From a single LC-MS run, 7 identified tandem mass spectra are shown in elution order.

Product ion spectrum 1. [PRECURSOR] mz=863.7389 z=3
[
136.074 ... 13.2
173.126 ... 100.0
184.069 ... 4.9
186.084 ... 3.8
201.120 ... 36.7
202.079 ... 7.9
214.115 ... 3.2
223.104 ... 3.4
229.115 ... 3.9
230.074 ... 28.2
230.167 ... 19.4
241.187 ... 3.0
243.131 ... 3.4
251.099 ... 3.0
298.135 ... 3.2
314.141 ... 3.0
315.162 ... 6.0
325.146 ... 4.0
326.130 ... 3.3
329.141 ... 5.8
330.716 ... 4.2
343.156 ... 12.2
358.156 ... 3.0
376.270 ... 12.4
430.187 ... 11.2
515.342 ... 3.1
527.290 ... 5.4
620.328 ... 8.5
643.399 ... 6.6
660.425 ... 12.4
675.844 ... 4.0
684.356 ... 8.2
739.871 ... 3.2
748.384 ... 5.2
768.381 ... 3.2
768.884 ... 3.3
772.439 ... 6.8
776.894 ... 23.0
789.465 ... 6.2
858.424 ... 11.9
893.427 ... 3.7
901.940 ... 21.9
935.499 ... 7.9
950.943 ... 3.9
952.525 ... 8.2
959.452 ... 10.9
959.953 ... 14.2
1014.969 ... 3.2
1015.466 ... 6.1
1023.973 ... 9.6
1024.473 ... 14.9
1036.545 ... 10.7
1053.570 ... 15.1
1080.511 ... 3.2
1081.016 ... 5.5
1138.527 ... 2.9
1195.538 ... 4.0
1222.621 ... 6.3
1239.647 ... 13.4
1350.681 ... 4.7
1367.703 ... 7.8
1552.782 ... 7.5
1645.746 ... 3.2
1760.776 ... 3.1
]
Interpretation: TVNDLEDSYGQQWTYEQRK(tmt)
How sure: almost certain
Elemental formula: C110[13C]4H170N29[15N]O39 | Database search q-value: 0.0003
Peak assignments:
mz,ion
376.270,y1
660.425,y3
330.716,y3++
789.465,y4
952.525,y5
1053.570,y6
527.290,y6++
1239.647,y7
620.328,y7++
1367.703,y8
684.356,y8++
748.384,y9++
1552.782,y10
776.894,y10++
858.424,y11++
901.940,y12++
959.452,y13++
1023.973,y14++
1080.511,y15++
201.120,b2
315.162,b3
430.187,b4
515.342,y2-NH3
643.399,y3-NH3
772.439,y4-NH3
935.499,y5-NH3
1036.545,y6-NH3
1222.621,y7-NH3
1350.681,y8-NH3
675.844,y8-NH3++
739.871,y9-NH3++
768.381,y10-NH3++
893.427,y12-NH3++
950.943,y13-NH3++
1014.969,y14-H2O++
1015.466,y14-NH3++
298.135,b3-NH3
173.126,a2
186.084,internal-GQ
202.079,internal-ND-CO
214.115,internal-VN
223.104,internal-SY-CO
229.115,internal-DL
230.074,internal-ND
243.131,internal-LE
251.099,internal-SY
314.141,internal-GQQ
329.141,internal-VND
343.156,internal-NDL
358.156,internal-DLE
136.074,immonium Y
230.167,whole tag
768.884,y10-NH3++ 13C
959.953,y13++ 13C
1024.473,y14++ 13C
1081.016,y15++ 13C

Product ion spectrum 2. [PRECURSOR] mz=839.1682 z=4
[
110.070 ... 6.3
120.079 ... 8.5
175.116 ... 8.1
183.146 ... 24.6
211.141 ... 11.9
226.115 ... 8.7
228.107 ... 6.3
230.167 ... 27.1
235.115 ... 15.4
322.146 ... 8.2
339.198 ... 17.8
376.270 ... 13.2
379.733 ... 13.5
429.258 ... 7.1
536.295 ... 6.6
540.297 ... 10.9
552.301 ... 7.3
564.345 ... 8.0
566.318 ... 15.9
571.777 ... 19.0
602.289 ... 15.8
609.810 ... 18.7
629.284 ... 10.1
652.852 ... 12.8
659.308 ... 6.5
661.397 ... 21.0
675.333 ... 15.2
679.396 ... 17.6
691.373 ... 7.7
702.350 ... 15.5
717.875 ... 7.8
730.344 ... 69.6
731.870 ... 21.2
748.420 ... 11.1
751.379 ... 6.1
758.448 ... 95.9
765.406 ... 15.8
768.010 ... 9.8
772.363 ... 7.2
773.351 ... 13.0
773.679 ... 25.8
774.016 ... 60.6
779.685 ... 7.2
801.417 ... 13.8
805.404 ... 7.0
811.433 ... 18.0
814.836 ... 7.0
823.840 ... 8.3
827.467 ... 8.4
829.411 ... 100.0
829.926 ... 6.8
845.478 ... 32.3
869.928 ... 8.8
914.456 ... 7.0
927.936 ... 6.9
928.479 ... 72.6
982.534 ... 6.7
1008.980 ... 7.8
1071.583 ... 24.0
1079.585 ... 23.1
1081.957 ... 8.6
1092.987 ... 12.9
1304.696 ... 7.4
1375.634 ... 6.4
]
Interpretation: (tmt)-QEN(deam)GAVVPLQAGDGEEGPAPQPHSPPSTK(tmt)
How sure: highly likely
Lower-ranked matches: (tmt)-Q(deam)ENGAVVPLQAGDGEEGPAPQPHSPPSTK(tmt) [less likely]
Elemental formula: C139[13C]8H231N37[15N]2O50 | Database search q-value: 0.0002
Peak assignments (first sequence):
mz,ion
376.270,y1
564.345,y3
661.397,y4
758.448,y5
845.478,y6
982.534,y7
1079.585,y8
540.297,y8++
1304.696,y10
652.852,y10++
765.406,y13++
829.926,y14++
1008.980,y18++
602.289,b3
659.308,b4
730.344,b5
829.411,b6
928.479,b7
827.467,y6-H2O
702.350,a5
801.417,a6
183.146,internal-PL-CO
211.141,internal-PL
226.115,internal-PQ
235.115,internal-PH
322.146,internal-PHS
339.198,internal-PLQ
110.070,immonium H
230.167,whole tag

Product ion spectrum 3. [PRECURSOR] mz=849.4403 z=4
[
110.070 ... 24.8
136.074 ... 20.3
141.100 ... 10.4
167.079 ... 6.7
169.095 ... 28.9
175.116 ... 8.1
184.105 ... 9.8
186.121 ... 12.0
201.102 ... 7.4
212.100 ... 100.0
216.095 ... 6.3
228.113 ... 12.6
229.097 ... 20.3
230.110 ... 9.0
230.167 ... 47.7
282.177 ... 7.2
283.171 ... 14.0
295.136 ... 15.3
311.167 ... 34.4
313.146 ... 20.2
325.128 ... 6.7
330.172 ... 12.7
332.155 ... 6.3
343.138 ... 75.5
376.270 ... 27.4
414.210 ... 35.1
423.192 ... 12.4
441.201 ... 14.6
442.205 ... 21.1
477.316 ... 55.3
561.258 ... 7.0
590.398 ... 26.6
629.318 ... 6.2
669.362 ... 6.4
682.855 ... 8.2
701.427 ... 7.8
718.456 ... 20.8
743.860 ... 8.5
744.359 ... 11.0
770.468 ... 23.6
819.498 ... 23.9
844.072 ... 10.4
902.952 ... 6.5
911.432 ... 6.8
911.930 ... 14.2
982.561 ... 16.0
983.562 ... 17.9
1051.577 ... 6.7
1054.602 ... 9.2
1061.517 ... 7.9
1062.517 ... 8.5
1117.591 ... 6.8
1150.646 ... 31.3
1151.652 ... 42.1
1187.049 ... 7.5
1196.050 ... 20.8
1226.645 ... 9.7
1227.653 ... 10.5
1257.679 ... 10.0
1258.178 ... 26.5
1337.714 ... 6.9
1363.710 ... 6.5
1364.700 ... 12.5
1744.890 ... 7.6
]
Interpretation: MPNVPNTQPAIMK(tmt)PTEEHPAYTQITK(tmt)
How sure: highly likely
Elemental formula: C145[13C]8H246N36[15N]2O44S2 | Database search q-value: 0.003
Peak assignments:
mz,ion
376.270,y1
477.316,y2
590.398,y3
718.456,y4
819.498,y5
982.561,y6
1150.646,y8
229.097,b2
343.138,b3
442.205,b4
701.427,y4-NH3
325.128,b3-H2O
201.102,a2
414.210,a4
282.177,internal-PAI
295.136,internal-PNT-H2O
311.167,internal-PNV
313.146,internal-PNT
332.155,internal-PAY
441.201,internal-PNTQ
561.258,internal-PAYTQ
770.468,internal-PAIMK(tmt)
110.070,immonium H
136.074,immonium Y
230.167,whole tag
983.562,y6 13C
1151.652,y8 13C

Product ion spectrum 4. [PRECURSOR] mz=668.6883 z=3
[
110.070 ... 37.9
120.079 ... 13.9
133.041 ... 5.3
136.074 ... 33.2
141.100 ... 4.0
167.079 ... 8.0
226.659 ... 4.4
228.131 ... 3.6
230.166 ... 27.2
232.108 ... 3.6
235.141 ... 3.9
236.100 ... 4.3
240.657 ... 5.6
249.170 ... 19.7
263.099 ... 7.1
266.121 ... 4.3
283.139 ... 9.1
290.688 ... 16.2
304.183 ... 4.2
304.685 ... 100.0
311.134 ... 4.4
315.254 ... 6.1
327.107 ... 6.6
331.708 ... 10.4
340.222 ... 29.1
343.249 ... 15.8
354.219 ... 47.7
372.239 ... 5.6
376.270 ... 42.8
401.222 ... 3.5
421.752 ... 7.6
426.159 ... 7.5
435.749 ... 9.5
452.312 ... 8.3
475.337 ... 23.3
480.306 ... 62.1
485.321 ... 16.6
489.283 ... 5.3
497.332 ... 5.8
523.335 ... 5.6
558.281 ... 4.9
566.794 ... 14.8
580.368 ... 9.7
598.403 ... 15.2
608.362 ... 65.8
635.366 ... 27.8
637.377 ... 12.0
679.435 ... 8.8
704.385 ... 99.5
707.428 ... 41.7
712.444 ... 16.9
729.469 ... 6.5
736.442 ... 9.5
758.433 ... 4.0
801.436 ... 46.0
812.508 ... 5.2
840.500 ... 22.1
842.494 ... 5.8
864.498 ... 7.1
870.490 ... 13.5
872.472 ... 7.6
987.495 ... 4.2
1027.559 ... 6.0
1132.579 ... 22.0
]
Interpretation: (tmt)-LHQVYFDAPS(-h2o)C(cam)VK(tmt)
How sure: highly likely
Elemental formula: C87[13C]8H144N20[15N]2O23S | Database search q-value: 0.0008
Peak assignments:
mz,ion
376.270,y1
475.337,y2
635.366,y3
704.385,y4
801.436,y5
401.222,y5++
872.472,y6
987.495,y7
343.249,b1
480.306,b2
240.657,b2++
608.362,b3
304.685,b3++
707.428,b4
354.219,b4++
870.490,b5
435.749,b5++
1132.579,b7
566.794,b7++
558.281,b7-NH3++
315.254,a1
452.312,a2
580.368,a3
679.435,a4
842.494,a5
167.079,internal-PS(-h2o)
228.131,internal-QV
263.099,internal-FD
266.121,internal-HQ
283.139,internal-YF-CO
311.134,internal-YF
327.107,internal-PS(-h2o)C(cam)
426.159,internal-YFD
110.070,immonium H
120.079,immonium F
133.041,immonium C(cam)
136.074,immonium Y
230.166,whole tag

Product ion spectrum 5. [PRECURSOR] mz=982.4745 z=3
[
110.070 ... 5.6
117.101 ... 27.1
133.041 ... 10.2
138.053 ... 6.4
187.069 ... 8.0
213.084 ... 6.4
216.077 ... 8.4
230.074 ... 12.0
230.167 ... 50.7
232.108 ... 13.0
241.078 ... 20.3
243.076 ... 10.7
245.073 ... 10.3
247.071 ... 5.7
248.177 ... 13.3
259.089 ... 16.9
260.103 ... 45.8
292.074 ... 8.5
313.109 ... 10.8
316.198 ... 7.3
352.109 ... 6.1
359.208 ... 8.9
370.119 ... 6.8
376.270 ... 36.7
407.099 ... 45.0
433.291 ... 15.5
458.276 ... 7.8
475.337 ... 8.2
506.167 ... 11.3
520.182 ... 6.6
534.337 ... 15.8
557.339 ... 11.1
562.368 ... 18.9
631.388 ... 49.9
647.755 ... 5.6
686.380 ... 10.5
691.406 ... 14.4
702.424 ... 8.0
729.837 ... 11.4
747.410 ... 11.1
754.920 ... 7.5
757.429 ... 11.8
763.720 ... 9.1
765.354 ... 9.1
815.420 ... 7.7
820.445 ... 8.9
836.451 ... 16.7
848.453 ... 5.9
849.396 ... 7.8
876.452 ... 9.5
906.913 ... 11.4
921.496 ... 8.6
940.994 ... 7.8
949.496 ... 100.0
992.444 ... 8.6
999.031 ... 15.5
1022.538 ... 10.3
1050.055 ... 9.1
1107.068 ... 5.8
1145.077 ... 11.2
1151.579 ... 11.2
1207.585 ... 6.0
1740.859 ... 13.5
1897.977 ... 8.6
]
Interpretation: VC(cam)MDLNDTVPEYK(tmt)ETTEESVK(tmt)
How sure: almost certain
Elemental formula: C120[13C]8H207N27[15N]2O45S2 | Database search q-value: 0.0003
Peak assignments:
mz,ion
376.270,y1
475.337,y2
562.368,y3
691.406,y4
820.445,y5
921.496,y6
1022.538,y7
1151.579,y8
754.920,y9++
836.451,y10++
1897.977,y12
949.496,y12++
999.031,y13++
1107.068,y15++
260.103,b2
506.167,b4
232.108,a2
407.099,internal-C(cam)MD
520.182,internal-C(cam)MDL
747.410,internal-PEYK(tmt)
876.452,internal-PEYK(tmt)E
133.041,immonium C(cam)
230.167,whole tag

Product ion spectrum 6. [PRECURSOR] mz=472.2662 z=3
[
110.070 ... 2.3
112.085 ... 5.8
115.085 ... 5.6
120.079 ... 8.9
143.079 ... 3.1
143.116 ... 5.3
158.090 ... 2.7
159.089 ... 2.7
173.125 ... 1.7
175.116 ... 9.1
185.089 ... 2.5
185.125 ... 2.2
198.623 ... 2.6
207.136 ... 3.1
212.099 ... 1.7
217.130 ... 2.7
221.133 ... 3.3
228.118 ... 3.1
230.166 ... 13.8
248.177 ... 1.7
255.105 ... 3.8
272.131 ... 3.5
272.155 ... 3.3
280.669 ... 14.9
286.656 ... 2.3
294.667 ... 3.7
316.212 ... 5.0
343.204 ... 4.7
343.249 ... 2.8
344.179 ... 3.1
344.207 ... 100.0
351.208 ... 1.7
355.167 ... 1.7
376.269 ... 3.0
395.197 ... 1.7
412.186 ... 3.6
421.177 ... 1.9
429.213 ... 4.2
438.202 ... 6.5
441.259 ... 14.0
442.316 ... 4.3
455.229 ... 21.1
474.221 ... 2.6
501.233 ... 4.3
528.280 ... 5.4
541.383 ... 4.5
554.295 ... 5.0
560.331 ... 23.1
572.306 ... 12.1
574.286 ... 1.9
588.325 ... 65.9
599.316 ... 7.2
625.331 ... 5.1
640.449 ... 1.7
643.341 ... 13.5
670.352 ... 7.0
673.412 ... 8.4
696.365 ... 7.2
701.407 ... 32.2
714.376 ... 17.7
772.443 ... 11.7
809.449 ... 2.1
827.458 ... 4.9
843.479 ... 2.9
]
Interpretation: (tmt)-NPFLAAVTT(-h2o)NR
How sure: highly likely
Lower-ranked matches: (tmt)-NPFLAAVT(-h2o)TNR [less likely]
Elemental formula: C61[13C]4H104N17[15N]O17 | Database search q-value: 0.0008
Peak assignments (first sequence):
mz,ion
175.116,y1
572.306,y5
286.656,y5++
643.341,y6
714.376,y7
827.458,y8
344.207,b1
441.259,b2
588.325,b3
701.407,b4
772.443,b5
843.479,b6
158.090,y1-NH3
272.131,y2-NH3
355.167,y3-NH3
455.229,y4-H2O
228.118,y4-H2O++
554.295,y5-H2O
625.331,y6-H2O
696.365,y7-H2O
809.449,y8-H2O
316.212,a1
560.331,a3
673.412,a4
115.085,internal-AA-CO
143.079,internal-AA
185.089,internal-TT(-h2o)
185.125,internal-LA
272.155,internal-AVT
112.085,immonium R-NH3
120.079,immonium F
230.166,whole tag

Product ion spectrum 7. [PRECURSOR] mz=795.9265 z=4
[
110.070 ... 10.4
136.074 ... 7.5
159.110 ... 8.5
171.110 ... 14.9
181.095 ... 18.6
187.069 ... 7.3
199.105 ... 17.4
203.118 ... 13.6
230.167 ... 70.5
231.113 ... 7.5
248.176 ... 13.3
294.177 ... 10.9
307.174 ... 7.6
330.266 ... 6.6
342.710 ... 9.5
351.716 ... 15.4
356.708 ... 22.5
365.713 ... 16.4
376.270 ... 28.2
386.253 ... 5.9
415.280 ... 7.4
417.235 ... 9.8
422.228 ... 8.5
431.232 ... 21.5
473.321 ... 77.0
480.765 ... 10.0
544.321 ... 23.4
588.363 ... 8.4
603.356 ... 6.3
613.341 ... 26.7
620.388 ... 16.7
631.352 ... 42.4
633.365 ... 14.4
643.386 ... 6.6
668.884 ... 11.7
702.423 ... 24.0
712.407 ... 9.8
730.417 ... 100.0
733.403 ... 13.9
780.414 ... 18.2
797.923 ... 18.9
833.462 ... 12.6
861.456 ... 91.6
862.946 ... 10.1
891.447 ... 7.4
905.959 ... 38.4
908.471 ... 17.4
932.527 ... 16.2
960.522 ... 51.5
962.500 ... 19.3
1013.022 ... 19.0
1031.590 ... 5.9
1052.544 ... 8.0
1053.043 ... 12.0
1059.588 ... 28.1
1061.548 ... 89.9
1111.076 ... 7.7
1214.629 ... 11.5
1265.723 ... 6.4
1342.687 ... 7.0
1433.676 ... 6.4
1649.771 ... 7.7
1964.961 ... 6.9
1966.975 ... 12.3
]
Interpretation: K(tmt)GESVMVVPTLSEEEAK(tmt)QC(cam)FPK(tmt)
How sure: almost certain
Elemental formula: C132[13C]12H237N30[15N]3O42S2 | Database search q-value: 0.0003
Peak assignments:
mz,ion
376.270,y1
473.321,y2
620.388,y3
780.414,y4
908.471,y5
1265.723,y6
633.365,y6++
668.884,y7++
733.403,y8++
797.923,y9++
905.959,y11++
962.500,y12++
1013.022,y13++
1061.548,y14++
1111.076,y15++
415.280,b2
544.321,b3
631.352,b4
730.417,b5
365.713,b5++
861.456,b6
431.232,b6++
960.522,b7
480.765,b7++
1059.588,b8
603.356,y3-NH3
891.447,y5-NH3
1052.544,y14-H2O++
1053.043,y14-NH3++
613.341,b4-H2O
307.174,b4-H2O++
712.407,b5-H2O
356.708,b5-H2O++
422.228,b6-H2O++
330.266,a1
702.423,a5
833.462,a6
932.527,a7
1031.590,a8
171.110,internal-PT-CO
181.095,internal-PT-H2O
187.069,internal-GE
199.105,internal-PT
203.118,internal-VM-CO
231.113,internal-VM
230.167,whole tag

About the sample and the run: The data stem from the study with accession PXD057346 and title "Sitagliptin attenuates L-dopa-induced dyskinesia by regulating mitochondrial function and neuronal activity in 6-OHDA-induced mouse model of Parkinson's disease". The analysed material came from Mus musculus. Proteins were subjected to digestion with trypsin. Setup: Orbitrap Exploris 240, HCD.